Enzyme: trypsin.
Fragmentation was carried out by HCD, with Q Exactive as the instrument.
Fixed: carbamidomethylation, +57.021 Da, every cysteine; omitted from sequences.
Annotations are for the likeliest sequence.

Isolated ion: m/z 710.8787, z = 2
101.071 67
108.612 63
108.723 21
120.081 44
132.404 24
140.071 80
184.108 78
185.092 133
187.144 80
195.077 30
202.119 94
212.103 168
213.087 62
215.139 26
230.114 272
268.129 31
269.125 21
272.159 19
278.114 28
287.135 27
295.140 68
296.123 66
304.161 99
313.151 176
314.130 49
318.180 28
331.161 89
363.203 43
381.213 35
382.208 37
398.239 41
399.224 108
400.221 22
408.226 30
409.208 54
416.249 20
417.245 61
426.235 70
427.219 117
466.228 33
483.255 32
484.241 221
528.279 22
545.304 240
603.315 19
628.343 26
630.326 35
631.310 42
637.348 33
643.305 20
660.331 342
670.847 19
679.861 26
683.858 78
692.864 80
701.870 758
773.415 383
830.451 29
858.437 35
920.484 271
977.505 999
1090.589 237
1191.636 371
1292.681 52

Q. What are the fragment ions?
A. 101.07 a1; 120.08 F immonium; 187.14 int TL-CO; 202.12 a2; 212.10 b2-H2O; 213.09 b2-NH3; 215.14 int TL; 230.11 b2; 272.16 int TLG; 287.14 y2-NH3; 304.16 y2; 313.15 b3-H2O; 318.18 int LGF; 331.16 b3; 400.22 y3-NH3; 417.25 y3; 426.24 b4-H2O; 427.22 b4-NH3; 483.26 b5-H2O; 484.24 b5-NH3; 528.28 y4-NH3; 545.30 y4; 628.34 b11-H2O(2+); 630.33 b6-H2O; 631.31 b6-NH3; 637.35 b11(2+); 643.31 y5-NH3; 660.33 y5; 701.87 prec-H2O(2+); 773.42 y6; 858.44 b8-H2O; 920.48 y7; 977.51 y8; 1090.59 y9; 1191.64 y10; 1292.68 y11

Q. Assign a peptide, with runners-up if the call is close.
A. QTTLGFIDQLRE
Posterior probability: 99%

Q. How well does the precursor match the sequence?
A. theoretical_mz=710.8752; error=+5.0 ppm.

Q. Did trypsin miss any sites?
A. The count is 1, after R11.